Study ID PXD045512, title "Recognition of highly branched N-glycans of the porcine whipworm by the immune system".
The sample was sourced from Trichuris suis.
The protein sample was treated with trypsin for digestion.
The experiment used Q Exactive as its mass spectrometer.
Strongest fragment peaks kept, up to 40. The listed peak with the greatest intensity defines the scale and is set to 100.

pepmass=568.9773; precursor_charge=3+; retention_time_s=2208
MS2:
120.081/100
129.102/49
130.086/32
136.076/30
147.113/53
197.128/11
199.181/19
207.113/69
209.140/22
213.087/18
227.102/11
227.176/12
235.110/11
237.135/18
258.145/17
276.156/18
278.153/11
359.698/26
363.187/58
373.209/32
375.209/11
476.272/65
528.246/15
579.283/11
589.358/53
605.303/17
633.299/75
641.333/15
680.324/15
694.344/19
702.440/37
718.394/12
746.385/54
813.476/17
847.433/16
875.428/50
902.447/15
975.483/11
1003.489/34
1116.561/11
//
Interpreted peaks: 120.08 imm(F), 129.10 y1-H2O, 130.09 y1-NH3, 147.11 y1, 199.18 internal LI-CO, 227.18 internal LI, 258.15 y2-H2O, 276.16 y2, 363.19 y3, 375.21 b3, 476.27 y4, 589.36 y5, 605.30 a5, 633.30 b5, 702.44 y6, 718.39 a6, 746.39 b6, 813.48 y7-NH3, 847.43 a7, 875.43 b7, 975.48 a8, 1003.49 b8, 1116.56 b9
Candidate: AFREELEQLILSEK
Estimated confidence: 99%
Other contenders: nothing close
Modifications: none | Chemical formula: C76H125N19O25 | Precursor mass error: +0.4 ppm | From protein: Class II aldolase/adducin N-terminal domain-containing protein (M513_06355, A0A085NPT9) | Taxon: Trichuris suis | Precursor neutral mass: 1703.910 Da | Stretches of unproven order: A1-R3